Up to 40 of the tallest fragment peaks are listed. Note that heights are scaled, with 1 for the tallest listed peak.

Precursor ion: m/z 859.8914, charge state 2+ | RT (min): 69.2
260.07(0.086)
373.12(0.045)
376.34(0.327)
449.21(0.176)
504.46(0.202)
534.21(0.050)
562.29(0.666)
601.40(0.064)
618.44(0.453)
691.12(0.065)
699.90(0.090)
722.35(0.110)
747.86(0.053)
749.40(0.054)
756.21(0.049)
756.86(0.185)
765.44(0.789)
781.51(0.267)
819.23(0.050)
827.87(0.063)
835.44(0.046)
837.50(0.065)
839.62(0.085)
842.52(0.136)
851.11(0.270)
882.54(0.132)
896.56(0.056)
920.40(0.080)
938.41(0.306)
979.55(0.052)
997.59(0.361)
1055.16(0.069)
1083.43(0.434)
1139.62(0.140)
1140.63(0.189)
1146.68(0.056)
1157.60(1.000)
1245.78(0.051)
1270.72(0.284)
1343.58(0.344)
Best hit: [+42.0106]-M[+15.9949]MQIC[+57.0215]DTYNQK[+229.1629] (0.75) / [+42.0106]-MM[+15.9949]QIC[+57.0215]DTYNQK[+229.1629] (0.25)
The site of the modification is ambiguous.
Source protein: Mid1-interacting protein 1 (MID1IP1, Q9NPA3)
Protein positions: 1-11
Peak identities (top candidate):
  1157.60 y7
  765.44 y10^2
  562.29 b4
  618.44 y3
  1083.43 b8-H2O
  997.59 y6
  1343.58 b10
  376.34 y1
  938.41 b7
  1270.72 y8
  851.11 p-H2O^2
  781.51 y4
  504.46 y2
  1140.63 y7-NH3
  449.21 b3
  1139.62 y7-H2O
  882.54 y5
  722.35 b5
  699.90 y9^2
  920.40 b7-H2O
  837.50 b6
  691.12 y9-H2O^2
  601.40 y3-NH3
  979.55 y6-H2O
  534.21 a4
  819.23 b6-H2O

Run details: The specimen is from Homo sapiens. The sample: run type: fraction series; strain: Jurkat; material: cells; health: T-cell acute lymphoblastic leukemia cell line; time: 4 hours; tmt channels: vehicle (DMSO) x3, ALV1 1 µM, ALV2 1 µM; fraction: 11. Protease used: trypsin. Acquired on Orbitrap Fusion Lumos with CID. MS2 resolution: low (0.5 m/z tolerance).